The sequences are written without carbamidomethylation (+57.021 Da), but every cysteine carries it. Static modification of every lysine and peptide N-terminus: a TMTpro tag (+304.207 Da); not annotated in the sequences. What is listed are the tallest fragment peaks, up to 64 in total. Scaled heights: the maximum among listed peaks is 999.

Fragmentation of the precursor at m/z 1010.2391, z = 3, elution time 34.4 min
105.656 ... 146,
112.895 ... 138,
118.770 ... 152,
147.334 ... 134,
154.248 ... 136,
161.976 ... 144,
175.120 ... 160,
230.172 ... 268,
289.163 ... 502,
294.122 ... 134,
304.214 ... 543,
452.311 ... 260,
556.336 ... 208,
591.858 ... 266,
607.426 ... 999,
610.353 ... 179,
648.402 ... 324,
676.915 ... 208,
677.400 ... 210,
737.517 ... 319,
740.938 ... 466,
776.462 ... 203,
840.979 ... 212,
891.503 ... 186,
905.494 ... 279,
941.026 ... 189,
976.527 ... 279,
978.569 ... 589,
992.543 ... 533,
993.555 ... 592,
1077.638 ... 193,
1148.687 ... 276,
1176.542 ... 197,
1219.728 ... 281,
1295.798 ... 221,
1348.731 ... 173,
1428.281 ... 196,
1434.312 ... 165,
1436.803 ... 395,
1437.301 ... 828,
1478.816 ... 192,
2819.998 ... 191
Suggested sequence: KSGETALGQAEEAAVGQADKR
ID confidence: near certain
Competing matches: none close
Modifications: only the fixed ones | Chemical formula: C110[13C]21H221N31[15N]6O43 | Monoisotopic mass: 3027.6771 Da | Bond coverage: 14 of 20 | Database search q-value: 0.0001 | Protein match: A-kinase anchor protein 5 (Akap5, D3YVF0) | Residues: 298-318 | Taxon: Mus musculus | Observed mass: 3027.695 Da | Residues whose order the peaks leave open: S2-T5, G16-D19
Assignments:
175.120	y1
304.214	y2^2
556.336	b5^2
591.858	b6^2
607.426	y2
610.353	y9^2
648.402	b7^2
676.915	b8^2
737.517	b1
740.938	b9^2
776.462	b10^2
840.979	b11^2
905.494	b12^2
941.026	b13^2
976.527	b14^2
978.569	y6
1077.638	y7
1148.687	y8
1219.728	y9
1295.798	b7
1348.731	y10

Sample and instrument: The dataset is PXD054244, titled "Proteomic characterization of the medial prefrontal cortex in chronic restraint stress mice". The origin of the sample is Mus musculus. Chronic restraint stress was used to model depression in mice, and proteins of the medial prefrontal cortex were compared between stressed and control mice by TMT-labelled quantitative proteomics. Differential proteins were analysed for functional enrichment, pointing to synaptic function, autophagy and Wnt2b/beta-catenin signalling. Experimental condition: material: medial prefrontal cortex. Protease for the digest: trypsin. The experiment used Orbitrap Fusion Lumos as its mass spectrometer.